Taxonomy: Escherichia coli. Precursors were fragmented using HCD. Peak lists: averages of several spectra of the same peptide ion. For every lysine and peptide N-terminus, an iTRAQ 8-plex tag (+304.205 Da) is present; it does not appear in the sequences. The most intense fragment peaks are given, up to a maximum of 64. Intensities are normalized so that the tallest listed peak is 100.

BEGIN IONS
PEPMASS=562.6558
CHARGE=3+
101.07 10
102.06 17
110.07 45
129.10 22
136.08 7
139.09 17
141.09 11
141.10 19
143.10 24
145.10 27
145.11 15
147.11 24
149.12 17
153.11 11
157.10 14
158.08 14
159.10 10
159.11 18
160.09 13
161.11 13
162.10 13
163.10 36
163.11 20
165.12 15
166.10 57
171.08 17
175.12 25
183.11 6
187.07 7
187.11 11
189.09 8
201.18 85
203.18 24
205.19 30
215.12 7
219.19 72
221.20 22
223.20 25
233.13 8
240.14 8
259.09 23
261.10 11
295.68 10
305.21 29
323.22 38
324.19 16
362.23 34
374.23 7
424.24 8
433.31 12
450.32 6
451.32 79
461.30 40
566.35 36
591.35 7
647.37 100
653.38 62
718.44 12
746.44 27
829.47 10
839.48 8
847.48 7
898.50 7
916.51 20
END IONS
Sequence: GVEGVTSVSDK
P(correct): 99%
Modifications: only the fixed ones
Calculated monoisotopic mass: 1684.9457 Da
Intensity explained: 34%
Backbone bonds with an ion: 8 of 10
Identified fragments: {"102.06": "imm E", "305.21": "tag ion", "362.23": "b1", "433.31": "a2", "451.32": "y1", "461.30": "b2", "566.35": "y2", "647.37": "b4", "653.38": "y3", "718.44": "a5", "746.44": "b5", "829.47": "b6-H2O", "839.48": "y5", "847.48": "b6", "916.51": "b7-H2O"}